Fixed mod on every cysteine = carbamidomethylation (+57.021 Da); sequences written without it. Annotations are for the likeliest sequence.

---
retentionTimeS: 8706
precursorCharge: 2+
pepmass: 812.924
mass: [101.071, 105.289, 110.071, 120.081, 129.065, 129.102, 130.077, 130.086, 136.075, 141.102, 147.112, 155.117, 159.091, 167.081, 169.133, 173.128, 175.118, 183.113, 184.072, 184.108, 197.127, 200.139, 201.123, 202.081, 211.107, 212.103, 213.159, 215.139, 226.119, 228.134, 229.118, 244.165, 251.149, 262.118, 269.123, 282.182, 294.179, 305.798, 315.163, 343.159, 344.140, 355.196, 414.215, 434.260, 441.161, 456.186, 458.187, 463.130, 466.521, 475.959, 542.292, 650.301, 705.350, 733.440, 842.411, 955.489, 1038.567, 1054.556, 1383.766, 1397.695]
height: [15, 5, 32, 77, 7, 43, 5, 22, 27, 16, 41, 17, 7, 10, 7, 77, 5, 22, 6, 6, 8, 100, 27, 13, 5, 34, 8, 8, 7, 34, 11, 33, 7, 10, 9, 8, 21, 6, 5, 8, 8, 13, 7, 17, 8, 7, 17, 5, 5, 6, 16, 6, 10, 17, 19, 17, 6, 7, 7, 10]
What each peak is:
* 147.11 = y1 +K
* 294.18 = y2 +F
* 542.29 = y4 +TF
* 705.35 = y5 +Y
* 842.41 = y6 +H
* 955.49 = y7 +L
* 1054.56 = y8 +V
* 1397.70 = y11 +DDI
* 228.13 = b2 +NI
* 343.16 = b3 +D
* 458.19 = b4 +D
* 129.10 = y1-H2O
* 130.09 = y1-NH3
* 211.11 = b2-NH3
* 441.16 = b4-NH3
* 200.14 = a2
* 315.16 = a3
* 201.12 = int ID-CO
* 213.16 = int IV
* 229.12 = int ID
* 251.15 = int LH
* 344.14 = int IDD
* 110.07 = imm H
* 120.08 = imm F
* 136.08 = imm Y
Possible sequences: {"NIDDIVLHYTFFK": "very high, 99%"}
Mods: none; Monoisotopic mass: 1623.8297 Da; Intensity explained: 57%; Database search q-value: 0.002

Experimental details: Sample species: Saccharomycopsis capsularis. Conditions of this sample: strain: NRRL Y-17639; genotype: tRNA-Leu(CAG) deletion; material: cells; treatment: sporulation condition; medium: YM agar; time: 24 days at 25 °C. Proteins were digested with trypsin. The fragmentation method was HCD, and the measurements were made on Q Exactive.